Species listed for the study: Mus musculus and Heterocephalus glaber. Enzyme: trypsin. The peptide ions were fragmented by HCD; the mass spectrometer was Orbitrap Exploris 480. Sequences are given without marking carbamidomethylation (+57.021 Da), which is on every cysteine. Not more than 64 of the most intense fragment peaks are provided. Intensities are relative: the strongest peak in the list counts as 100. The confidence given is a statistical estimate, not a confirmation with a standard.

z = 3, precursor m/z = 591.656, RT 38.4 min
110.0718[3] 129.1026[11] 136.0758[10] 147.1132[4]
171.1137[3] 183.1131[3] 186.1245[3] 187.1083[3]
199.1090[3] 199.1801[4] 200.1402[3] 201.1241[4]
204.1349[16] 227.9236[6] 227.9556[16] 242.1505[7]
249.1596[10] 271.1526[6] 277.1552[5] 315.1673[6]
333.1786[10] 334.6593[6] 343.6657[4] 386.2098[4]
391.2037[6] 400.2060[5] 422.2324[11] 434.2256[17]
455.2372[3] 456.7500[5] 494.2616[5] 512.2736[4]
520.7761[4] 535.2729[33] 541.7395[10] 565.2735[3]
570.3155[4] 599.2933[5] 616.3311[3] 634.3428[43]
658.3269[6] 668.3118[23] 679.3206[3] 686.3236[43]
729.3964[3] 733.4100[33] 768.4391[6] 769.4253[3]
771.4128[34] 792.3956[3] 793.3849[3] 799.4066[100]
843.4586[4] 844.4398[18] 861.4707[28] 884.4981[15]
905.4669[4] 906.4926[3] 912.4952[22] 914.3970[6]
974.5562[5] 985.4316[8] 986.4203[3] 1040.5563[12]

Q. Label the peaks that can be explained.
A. y1 at 147.1132, y2 at 204.1349, y3 at 333.1786, y4 at 434.2256, y5 at 535.2729, y6 at 634.3428, y7 at 733.4100, y8 at 861.4707, y9 at 974.5562, b2 at 271.1526, b4 at 455.2372, b6 at 599.2933, b7 at 686.3236, b7²⁺ at 343.6657, b8 at 799.4066, b8²⁺ at 400.2060, b9 at 912.4952, b9²⁺ at 456.7500, b10 at 1040.5563, b10²⁺ at 520.7761, b11²⁺ at 570.3155, y1-H2O at 129.1026, y2-H2O at 186.1245, y2-NH3 at 187.1083, y3-H2O at 315.1673, y6-H2O at 616.3311, y8-H2O at 843.4586, y8-NH3 at 844.4398, y8-H2O²⁺ at 422.2324, b7-H2O at 668.3118, b7-H2O²⁺ at 334.6593, b8-H2O²⁺ at 391.2037, a7 at 658.3269, a8 at 771.4128, a9 at 884.4981, int(SL-H2O) at 183.1131, int(SL) at 201.1241, int(IQ) at 242.1505

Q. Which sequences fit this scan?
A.
  NRPSSGSLIQVVTTEGK, 99%

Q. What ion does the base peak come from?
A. The peak at m/z 799.4066 belongs to b8, i.e. the first 8 residues (NRPSSGSL), charge 1+.

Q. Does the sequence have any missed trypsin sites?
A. Count: 0.

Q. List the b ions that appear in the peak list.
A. b2, b4, b6, b7, b8, b9, b10 and b11.